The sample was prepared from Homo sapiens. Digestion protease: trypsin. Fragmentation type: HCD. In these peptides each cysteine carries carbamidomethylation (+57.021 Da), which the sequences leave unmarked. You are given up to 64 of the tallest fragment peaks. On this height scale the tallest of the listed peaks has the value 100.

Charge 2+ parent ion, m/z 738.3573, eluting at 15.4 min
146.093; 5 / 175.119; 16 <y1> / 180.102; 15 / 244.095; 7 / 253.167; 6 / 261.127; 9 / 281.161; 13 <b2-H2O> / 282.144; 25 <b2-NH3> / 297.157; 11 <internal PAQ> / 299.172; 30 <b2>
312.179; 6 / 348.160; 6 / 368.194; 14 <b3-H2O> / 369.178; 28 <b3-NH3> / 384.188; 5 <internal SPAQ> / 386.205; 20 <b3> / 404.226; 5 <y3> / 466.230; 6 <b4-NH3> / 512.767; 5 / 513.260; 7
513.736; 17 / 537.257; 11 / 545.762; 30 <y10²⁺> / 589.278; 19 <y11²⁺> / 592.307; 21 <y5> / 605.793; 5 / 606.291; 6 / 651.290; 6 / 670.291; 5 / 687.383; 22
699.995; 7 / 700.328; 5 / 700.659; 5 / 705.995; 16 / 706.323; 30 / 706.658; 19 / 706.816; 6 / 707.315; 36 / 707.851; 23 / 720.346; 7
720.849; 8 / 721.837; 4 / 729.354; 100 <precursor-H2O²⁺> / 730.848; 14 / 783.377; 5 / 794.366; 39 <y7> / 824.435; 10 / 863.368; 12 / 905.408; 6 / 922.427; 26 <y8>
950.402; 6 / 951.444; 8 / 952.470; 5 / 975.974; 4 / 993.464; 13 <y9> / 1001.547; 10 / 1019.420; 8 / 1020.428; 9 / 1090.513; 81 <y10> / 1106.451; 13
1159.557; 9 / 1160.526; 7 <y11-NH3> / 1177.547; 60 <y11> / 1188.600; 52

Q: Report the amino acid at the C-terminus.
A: Arginine (R)

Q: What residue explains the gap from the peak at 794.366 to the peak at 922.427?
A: The gap is 128.061, which matches glutamine (Q), residue mass 128.059.

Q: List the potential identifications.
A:
  [Acetyl]-QKSPAQSDSTTQR (98%)

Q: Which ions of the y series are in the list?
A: y1, y3, y5, y7, y8, y9, y10 and y11.